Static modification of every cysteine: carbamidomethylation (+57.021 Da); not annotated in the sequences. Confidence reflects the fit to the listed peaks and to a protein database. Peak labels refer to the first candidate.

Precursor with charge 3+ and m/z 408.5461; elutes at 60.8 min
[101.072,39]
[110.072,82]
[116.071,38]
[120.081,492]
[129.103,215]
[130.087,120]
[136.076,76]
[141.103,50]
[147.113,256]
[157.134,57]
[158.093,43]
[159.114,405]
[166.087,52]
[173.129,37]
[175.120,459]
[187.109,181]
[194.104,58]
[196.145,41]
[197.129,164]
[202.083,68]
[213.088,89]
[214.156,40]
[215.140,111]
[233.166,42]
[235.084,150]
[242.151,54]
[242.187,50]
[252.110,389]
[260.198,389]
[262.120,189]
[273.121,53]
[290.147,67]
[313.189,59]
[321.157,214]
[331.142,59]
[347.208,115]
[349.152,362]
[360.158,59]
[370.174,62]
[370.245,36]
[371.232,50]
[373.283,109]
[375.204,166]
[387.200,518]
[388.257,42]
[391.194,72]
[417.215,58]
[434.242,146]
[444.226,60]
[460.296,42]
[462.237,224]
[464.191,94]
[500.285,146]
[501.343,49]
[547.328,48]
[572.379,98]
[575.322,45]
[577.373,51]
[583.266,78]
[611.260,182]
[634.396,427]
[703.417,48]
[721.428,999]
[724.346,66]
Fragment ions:
Imm-H: 110.072
Imm-F: 120.081
y1-NH3: 158.093
y1: 175.120
y3²⁺: 194.104
b2-NH3: 235.084
b2: 252.110
y2-NH3: 273.121
y2: 290.147
int(PDF): 360.158
y3-NH3: 370.174
y3: 387.200
b4: 464.191
y4: 500.285
a5: 583.266
b5: 611.260
b6: 724.346
Top hit: NHPDFILPDR - 99%
Chemical formula: C55H82N16O16; Measured neutral mass: 1222.616 Da; Order not shown by the fragments: N1-H2, P3-D4

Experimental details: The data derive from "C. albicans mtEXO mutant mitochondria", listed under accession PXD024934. The sample under study is from Candida albicans. Conditions of this sample: material: isolated mitochondria; extract: FASP trypsin digest. The proteins were cleaved with trypsin. The measurements used LTQ Orbitrap Elite as the mass spectrometer and HCD for fragmentation.